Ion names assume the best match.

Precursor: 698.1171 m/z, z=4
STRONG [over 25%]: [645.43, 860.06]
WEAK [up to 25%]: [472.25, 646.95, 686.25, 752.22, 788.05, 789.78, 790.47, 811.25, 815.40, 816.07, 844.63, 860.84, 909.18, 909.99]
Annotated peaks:
ion	m/z
b5	645.43
y17 2+	909.18
First choice: YQQKPGSSPKPWIYGTSNLASGVPAR (highly likely, 90%)
Modifications: none | Molecular formula: C126H193N35O37 | Calculated mass: 2788.4297 Da | Intensity explained: 59% | Cleavages seen: 2 of 25 | Protein match: Immunoglobulin kappa chain variable 4-54 (Igkv4-54, A0A0G2JES9) | Position in protein: 57-82 | Protein's organism: Mus musculus | Stretches of unproven order: Y1-P5, G6-P9, K10-R26

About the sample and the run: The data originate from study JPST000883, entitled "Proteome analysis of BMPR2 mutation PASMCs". The sample was prepared from Mus musculus. The enzyme used for digestion was trypsin. The spectra were recorded on Orbitrap Fusion ETD. The fragment scans are low resolution (about ±0.5 m/z).